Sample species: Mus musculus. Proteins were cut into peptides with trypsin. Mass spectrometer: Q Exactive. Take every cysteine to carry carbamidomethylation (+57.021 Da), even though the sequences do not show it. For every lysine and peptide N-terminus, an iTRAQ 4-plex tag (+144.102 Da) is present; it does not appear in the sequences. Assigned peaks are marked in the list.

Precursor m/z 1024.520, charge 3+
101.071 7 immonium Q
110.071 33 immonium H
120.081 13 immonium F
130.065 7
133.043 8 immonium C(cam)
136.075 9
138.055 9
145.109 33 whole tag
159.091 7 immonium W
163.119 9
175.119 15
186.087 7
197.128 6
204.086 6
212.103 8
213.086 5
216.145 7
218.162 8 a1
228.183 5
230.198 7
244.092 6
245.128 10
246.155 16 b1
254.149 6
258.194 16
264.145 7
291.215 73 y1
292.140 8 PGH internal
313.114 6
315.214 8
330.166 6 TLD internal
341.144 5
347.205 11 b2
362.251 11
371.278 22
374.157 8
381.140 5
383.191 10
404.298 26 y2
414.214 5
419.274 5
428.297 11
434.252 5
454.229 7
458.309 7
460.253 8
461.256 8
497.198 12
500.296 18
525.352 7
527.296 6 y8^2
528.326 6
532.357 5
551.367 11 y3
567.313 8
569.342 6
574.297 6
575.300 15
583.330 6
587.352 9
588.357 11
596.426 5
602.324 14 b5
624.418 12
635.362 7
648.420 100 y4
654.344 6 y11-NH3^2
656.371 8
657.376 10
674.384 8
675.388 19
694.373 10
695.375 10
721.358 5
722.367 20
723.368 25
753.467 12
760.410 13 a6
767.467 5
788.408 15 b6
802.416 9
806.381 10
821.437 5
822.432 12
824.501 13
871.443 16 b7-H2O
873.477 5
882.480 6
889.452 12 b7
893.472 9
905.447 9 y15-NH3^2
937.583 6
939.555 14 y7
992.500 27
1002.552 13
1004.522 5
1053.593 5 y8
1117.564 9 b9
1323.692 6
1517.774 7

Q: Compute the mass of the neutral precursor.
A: Neutral mass = 3 × (m/z − 1.00728) = 3070.538 Da.

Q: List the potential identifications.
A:
- TTPTGWTLDQCIQTGVDNPGHPFIK: 99%